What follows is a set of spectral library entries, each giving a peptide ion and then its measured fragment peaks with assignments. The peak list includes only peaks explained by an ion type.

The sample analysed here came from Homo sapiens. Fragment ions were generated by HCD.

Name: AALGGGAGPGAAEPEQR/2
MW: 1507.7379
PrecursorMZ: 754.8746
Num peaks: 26
143.081 9 b2
171.113 6 LG internal
175.119 22 y1
243.107 5 GGGA internal
303.177 19 y2
313.184 5 b4
427.230 12 b6
470.271 10 a7
477.734 22 y9^2+
498.266 6 b7
506.245 19 y10^2+
529.272 74 y4
537.273 11 b8-H2O
555.293 14 b8
627.294 6 y14^2+
658.315 25 y5
683.839 15 y15^2+
729.351 41 y6
745.861 14 p-H2O^2+
800.383 20 y7
857.406 14 y8
954.464 79 y9
1011.485 100 y10
1082.524 21 y11
1139.548 23 y12
1253.581 33 y14
Reliability: secure

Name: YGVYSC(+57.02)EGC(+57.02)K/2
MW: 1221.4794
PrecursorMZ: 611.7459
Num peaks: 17
102.056 14 imm. E
129.102 27 y1-H2O
130.086 8 y1-NH3
136.076 100 imm. Y
147.112 12 y1
193.097 14 a2
221.092 62 b2
307.143 8 y2
320.161 17 b3
364.166 17 y3
493.208 7 y4
653.238 13 y5
740.269 51 y6
885.323 3 y7-H2O
903.333 74 y7
1002.397 10 y8
1059.418 28 y9
Reliability: secure

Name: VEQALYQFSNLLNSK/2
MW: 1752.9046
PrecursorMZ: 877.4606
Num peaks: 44
129.103 4 y1-H2O
136.076 13 imm. Y
147.113 3 y1
172.108 6 QA-CO internal
185.128 6 AL internal
200.103 15 QA internal
201.123 16 a2
229.118 27 b2
234.144 12 y2
240.098 8 EQ-H2O internal
258.108 11 EQ internal
292.129 9 YQ internal
311.134 15 EQA-H2O internal
313.187 16 QAL internal
315.167 6 SNL internal
329.145 16 EQA internal
331.161 7 y3-NH3
348.187 40 y3
357.177 50 b3
400.219 3 a4
428.214 41 b4
442.230 9 EQAL internal
461.272 28 y4
476.252 3 QALY internal
513.304 10 a5
523.289 3 b5-H2O
541.298 14 b5
574.358 15 y5
686.352 5 b6-H2O
688.397 14 y6
704.363 8 b6
754.393 15 y13-H2O^2+
775.431 39 y7
922.499 47 y8
1033.533 31 y9-NH3
1050.557 52 y9
1196.590 9 y10-NH3
1213.621 100 y10
1309.677 5 y11-NH3
1326.707 39 y11
1380.721 5 y12-NH3
1397.746 30 y12
1508.779 3 y13-NH3
1525.791 7 y13
Reliability: secure